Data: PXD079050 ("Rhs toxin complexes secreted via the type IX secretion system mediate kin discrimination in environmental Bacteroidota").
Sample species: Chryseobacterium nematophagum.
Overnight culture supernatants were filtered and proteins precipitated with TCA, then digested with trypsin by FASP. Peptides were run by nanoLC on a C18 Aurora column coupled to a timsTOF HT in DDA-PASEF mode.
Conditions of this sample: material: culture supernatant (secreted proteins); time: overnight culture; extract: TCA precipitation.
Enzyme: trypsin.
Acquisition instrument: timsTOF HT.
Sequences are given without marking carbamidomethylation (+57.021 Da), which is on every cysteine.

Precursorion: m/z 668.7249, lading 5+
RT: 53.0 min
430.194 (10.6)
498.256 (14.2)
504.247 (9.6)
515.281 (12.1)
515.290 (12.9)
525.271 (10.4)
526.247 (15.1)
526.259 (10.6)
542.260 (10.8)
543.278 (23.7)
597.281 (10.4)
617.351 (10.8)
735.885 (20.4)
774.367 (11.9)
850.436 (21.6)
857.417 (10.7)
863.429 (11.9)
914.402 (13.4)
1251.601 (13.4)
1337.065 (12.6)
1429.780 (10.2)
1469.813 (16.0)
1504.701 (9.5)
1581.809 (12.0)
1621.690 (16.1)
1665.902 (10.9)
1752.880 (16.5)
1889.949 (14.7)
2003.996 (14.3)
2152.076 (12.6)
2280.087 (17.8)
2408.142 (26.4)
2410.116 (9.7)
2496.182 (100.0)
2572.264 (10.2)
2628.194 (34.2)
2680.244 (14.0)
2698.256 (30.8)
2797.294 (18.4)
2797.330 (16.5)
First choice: VTDNLVAMSEEFNHGIKDFDLNDDTMLKK [90%]
PTMs: none | Error: +2.5 ppm | Backbone bonds with an ion: 9 of 28 | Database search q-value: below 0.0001 | Protein: DUF47 domain-containing protein (D1631_14760, A0A3M7LBC6) | Precursor neutral mass: 3338.588 Da | Residues whose order the peaks leave open: V1-N4, A7-M8, S9-E10, E11-F12, G15-N22, D23-K29
Peak identities: 430.194: b4, 515.281: a5, 525.271: b5-H2O, 526.247: b5-NH3, 543.278: b5, 850.436: y7, 1752.880: y15, 1889.949: y16, 2003.996: y17, 2280.087: y19, 2496.182: y21, 2680.244: y23-H2O, 2698.256: y23, 2797.330: y24